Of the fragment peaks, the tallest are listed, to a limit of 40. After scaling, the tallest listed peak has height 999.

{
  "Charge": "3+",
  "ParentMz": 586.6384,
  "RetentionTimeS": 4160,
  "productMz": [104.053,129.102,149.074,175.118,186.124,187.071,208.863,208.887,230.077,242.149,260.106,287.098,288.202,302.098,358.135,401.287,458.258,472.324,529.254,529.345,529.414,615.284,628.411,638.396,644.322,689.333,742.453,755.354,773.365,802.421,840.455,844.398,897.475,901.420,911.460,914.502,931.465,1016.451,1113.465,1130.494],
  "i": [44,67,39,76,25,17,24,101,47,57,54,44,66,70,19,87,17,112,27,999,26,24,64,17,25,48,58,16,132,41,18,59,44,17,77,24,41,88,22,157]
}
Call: KTLDEGEAGDNVGALLR
ID confidence: secure, 99%
Could also be: n/a
Molecular formula: C73H124N22O28; Theoretical neutral mass: 1756.8955 Da; Precursor mass error: -1.2 ppm; Cleavages seen: 12 of 16; Species: Liquorilactobacillus hordei; Order not fixed by the main ion series: K1-D4, E5-G6
Ions assigned: {"y1": 175.118, "internal-EG": 187.071, "internal-DN": 230.077, "internal-GDN": 287.098, "y2": 288.202, "internal-DEG": 302.098, "internal-AGDN": 358.135, "y3": 401.287, "b4": 458.258, "y4": 472.324, "y5": 529.345, "b12(2+)": 615.284, "y6": 628.411, "b6": 644.322, "y7": 742.453, "b7-18": 755.354, "b7": 773.365, "y8-17": 840.455, "b8": 844.398, "y9-17": 897.475, "b9": 901.420, "y9": 914.502, "b10": 1016.451, "b11-17": 1113.465, "b11": 1130.494}
Likely also present: AAVELAQEWR (2+), giving b3 242.149, y5 689.333, y6 802.421, y7 931.465

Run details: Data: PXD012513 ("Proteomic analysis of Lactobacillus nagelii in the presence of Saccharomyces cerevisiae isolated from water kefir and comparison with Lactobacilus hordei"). The sample: organism: Liquorilactobacillus hordei; strain: TMW 1.1822; material: whole culture cells; treatment: none (single culture); time: 10 hour; medium: water kefir medium. Proteins were cut into peptides with trypsin. Spectra from Q Exactive HF, fragmentation method HCD.